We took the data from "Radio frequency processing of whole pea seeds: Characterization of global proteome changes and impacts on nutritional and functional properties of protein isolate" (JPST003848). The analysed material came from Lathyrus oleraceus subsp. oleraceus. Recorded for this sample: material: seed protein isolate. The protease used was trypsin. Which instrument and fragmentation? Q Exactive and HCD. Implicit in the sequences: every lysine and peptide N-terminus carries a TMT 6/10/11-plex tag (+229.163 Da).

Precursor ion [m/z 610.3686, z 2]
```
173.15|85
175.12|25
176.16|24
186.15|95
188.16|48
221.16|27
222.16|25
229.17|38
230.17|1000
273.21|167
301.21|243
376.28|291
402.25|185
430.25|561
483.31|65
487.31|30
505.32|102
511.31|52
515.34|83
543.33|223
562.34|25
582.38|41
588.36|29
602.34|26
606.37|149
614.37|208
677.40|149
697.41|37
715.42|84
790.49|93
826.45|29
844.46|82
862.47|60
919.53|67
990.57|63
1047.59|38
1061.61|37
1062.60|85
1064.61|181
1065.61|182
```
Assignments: 230.17 -> tag ion, 430.25 -> b2, 376.28 -> y1, 301.21 -> b1, 543.33 -> b3, 614.37 -> b4, 402.25 -> a2, 273.21 -> a1, 677.40 -> y4, 606.37 -> y3, 505.32 -> y2, 790.49 -> y5, 715.42 -> b5, 515.34 -> a3, 844.46 -> b6, 919.53 -> y6, 697.41 -> b5-18, 487.31 -> y2-18, 826.45 -> b6-18, 588.36 -> y3-18
Possible identities:
#1 AELATEK, 99%
Modifications: only the fixed ones | Molecular formula: C48[13C]8H96N10[15N]2O17 | Monoisotopic mass: 1218.7225 Da | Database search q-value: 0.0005 | Order not fixed by the main ion series: none